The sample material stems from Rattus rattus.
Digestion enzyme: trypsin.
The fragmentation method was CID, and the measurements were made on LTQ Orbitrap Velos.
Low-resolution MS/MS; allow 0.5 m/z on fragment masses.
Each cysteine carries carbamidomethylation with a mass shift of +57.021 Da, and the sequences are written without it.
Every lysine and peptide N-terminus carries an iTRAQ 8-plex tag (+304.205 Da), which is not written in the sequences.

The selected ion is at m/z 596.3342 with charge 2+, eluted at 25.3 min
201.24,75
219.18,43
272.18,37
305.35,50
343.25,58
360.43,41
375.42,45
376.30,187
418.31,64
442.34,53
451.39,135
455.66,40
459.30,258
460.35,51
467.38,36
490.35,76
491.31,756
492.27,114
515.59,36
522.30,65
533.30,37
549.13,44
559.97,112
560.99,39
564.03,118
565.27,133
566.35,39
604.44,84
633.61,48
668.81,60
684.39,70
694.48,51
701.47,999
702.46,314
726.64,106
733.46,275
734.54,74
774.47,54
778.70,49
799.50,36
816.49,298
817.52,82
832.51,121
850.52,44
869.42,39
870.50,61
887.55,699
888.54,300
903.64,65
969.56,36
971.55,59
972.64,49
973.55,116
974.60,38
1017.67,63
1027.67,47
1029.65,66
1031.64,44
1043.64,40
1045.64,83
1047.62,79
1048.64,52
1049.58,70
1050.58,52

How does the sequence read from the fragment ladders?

The precursor has m/z 596.3342 and charge 2+, which gives a neutral mass of 1190.654 Da.

Reading from the C-terminal end, the y series starts at water plus a proton (19.018):
y? 459.30: +440.28 = a stretch that the mass alone does not identify
y? 701.47: +242.17 = a gap (could be E + L/I, or N + Q, in either order)
y? 816.49: +115.02 = D
Last y -> MH+ (whole peptide): 375.17 = A with the terminal +304.21

The b ions, taken from the N-terminus, build up from a proton (1.007):
b1 376.30: +375.29 = A with the terminal +304.21
b2 491.31: +115.01 = D
b3 604.44: +113.13 = L/I
b4 733.46: +129.02 = E
b5 832.51: +99.05 = V
b6 903.64: +71.13 = A
b7 1017.67: +114.03 = N
Subtracting water and the last b ion from MH+: 155.98 = R

Result: ADLEVANR, 1190.656 Da (calculated). The ladders do not distinguish L from I.

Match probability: 0.99
Labelled peaks:
459.30 y4+
701.47 y6+ +LE
816.49 y7+ +D
376.30 b1+ +A
491.31 b2+ +D
604.44 b3+ +L
733.46 b4+ +E
832.51 b5+ +V
903.64 b6+ +A
1017.67 b7+ +N
272.18 y2-NH3+
343.25 y3-NH3+
442.34 y4-NH3+
684.39 y6-NH3+
799.50 y7-NH3+
460.35 y4+ 13C
492.27 b2+ 13C
702.46 y6+ 13C
734.54 b4+ 13C
817.52 y7+ 13C